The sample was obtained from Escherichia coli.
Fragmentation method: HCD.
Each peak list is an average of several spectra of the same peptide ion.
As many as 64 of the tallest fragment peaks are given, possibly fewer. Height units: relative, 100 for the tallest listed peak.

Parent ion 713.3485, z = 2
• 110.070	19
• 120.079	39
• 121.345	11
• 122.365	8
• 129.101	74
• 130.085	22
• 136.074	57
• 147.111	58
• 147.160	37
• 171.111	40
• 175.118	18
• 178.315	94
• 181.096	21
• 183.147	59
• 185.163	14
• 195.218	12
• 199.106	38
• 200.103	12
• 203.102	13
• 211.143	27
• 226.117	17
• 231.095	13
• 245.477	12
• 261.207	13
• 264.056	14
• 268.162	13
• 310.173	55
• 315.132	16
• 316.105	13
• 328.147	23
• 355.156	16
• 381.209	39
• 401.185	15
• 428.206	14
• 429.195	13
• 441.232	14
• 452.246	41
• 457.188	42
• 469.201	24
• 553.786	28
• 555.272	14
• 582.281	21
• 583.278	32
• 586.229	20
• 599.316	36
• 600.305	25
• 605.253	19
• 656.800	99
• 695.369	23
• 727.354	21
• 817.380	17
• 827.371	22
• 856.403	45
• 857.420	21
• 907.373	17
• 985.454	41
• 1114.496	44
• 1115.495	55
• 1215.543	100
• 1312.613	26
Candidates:
  LPTEEEQFAAYK - very strong, 99%
Mods: none
Elemental formula: C65H96N14O22
Monoisotopic mass: 1424.6824 Da
Intensity explained: 67%
Bonds covered: 10 of 11
Protein match: Phosphoenolpyruvate-protein phosphotransferase (ptsI, P08839)
Location: 307-318
Protein's organism: Escherichia coli
Stretches of unproven order: E6-Q7
Fragment ions:
147.11 → y1
310.17 → y2
381.21 → y3
452.25 → y4
599.32 → y5
856.40 → y7
985.45 → y8
1114.50 → y9
1215.54 → y10
1312.61 → y11
656.80 → y11^2+
211.14 → b2
441.23 → b4
827.37 → b7
129.10 → y1-H2O
130.09 → y1-NH3
582.28 → y5-NH3
183.15 → a2
171.11 → internal-PT-CO
181.10 → internal-PT-H2O
199.11 → internal-PT
203.10 → internal-TE-CO
231.10 → internal-TE
328.15 → internal-PTE
457.19 → internal-PTEE
586.23 → internal-PTEEE
120.08 → imm(F)
136.07 → imm(Y)
857.42 → y7 isotope
1115.50 → y9 isotope